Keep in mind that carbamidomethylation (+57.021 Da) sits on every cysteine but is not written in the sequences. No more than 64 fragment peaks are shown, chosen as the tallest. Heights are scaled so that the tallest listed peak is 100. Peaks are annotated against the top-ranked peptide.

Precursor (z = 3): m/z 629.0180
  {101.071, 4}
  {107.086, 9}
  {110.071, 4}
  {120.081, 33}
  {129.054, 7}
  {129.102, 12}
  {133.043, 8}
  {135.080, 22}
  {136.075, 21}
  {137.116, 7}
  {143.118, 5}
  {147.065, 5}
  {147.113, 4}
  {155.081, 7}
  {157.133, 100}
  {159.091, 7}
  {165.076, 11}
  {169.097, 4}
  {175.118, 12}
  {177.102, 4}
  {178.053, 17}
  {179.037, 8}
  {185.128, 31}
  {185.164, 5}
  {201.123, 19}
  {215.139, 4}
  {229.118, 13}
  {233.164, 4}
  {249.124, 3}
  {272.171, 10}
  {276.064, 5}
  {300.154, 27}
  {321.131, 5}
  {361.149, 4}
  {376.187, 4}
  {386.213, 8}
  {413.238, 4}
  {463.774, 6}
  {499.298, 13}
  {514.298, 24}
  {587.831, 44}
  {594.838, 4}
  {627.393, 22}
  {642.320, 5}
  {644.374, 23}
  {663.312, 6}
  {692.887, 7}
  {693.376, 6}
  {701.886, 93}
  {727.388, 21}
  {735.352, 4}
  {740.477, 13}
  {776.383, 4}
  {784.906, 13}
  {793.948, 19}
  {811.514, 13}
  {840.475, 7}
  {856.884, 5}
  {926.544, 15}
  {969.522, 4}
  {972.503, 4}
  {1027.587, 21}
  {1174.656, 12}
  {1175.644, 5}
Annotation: 175.118 = y1, 272.171 = y2, 386.213 = y3, 499.298 = y4, 627.393 = y5, 740.477 = y6, 811.514 = y7, 926.544 = y8, 463.774 = y8++, 1027.587 = y9, 514.298 = y9++, 1174.656 = y10, 587.831 = y10++, 644.374 = y11++, 701.886 = y12++, 793.948 = y14++, 692.887 = y12-H2O++, 693.376 = y12-NH3++, 157.133 = int AI-CO, 185.128 = int AI, 201.123 = int ID-CO, 229.118 = int ID, 249.124 = int FT, 300.154 = int AID, 376.187 = int DLF, 413.238 = int AIDL, 101.071 = Q immonium, 120.081 = F immonium
Putative IDs:
#1 [Acetyl]-QKAIDLFTDAIKLNPR, probability 0.80
#2 QK[Acetyl]AIDLFTDAIKLNPR, probability 0.05
Positional isomers that this scan does not fully resolve.

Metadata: Taxonomy: Homo sapiens. Sample details: material: UPS1 protein standard spike-in; dose: 600 fmol UPS1; method: Q Exactive shotgun LC-MS/MS. MS2 fragmentation method: HCD.